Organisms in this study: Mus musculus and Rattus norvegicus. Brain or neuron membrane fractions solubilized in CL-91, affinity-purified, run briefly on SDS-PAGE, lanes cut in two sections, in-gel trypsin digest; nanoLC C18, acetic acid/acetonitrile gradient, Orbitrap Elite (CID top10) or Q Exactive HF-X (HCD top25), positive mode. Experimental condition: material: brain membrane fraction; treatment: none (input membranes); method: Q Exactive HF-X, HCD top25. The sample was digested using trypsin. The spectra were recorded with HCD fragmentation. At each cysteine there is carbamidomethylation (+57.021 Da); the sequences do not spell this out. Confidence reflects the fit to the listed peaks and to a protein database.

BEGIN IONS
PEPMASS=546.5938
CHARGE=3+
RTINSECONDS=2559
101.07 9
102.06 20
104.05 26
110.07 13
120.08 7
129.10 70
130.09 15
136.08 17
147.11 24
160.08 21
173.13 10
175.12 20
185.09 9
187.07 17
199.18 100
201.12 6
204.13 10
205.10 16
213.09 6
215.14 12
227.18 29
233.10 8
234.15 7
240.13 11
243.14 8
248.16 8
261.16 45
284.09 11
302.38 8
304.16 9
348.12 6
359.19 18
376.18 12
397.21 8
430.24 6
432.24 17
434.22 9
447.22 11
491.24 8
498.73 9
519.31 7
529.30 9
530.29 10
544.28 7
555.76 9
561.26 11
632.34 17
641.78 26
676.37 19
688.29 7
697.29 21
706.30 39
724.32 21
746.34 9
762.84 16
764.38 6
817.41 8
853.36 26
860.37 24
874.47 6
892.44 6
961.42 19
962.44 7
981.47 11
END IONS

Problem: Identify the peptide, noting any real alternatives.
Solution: {"LLEGDEKEYNADGGK": 0.99}

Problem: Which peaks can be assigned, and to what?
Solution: {"imm. E": 102.06, "y1-18": 129.10, "y1-17": 130.09, "imm. Y": 136.08, "y1": 147.11, "internal-EG": 187.07, "a2": 199.18, "y2": 204.13, "internal-LE-28": 215.14, "b2": 227.18, "internal-LE": 243.14, "y3": 261.16, "y4": 376.18, "y5": 447.22, "y9^2+": 491.24, "y10^2+": 555.76, "y6": 561.26, "y12^2+": 641.78, "y13-18^2+": 697.29, "y13^2+": 706.30, "y7": 724.32, "b14^2+": 746.34, "y14^2+": 762.84, "y8": 853.36, "y9": 981.47}

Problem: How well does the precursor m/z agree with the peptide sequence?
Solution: Calculation gives m/z 546.5933, hence an error of +0.9 ppm.

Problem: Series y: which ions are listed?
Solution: y1, y2, y3, y4, y5, y6, y7, y8, y9, y10, y12, y13 and y14.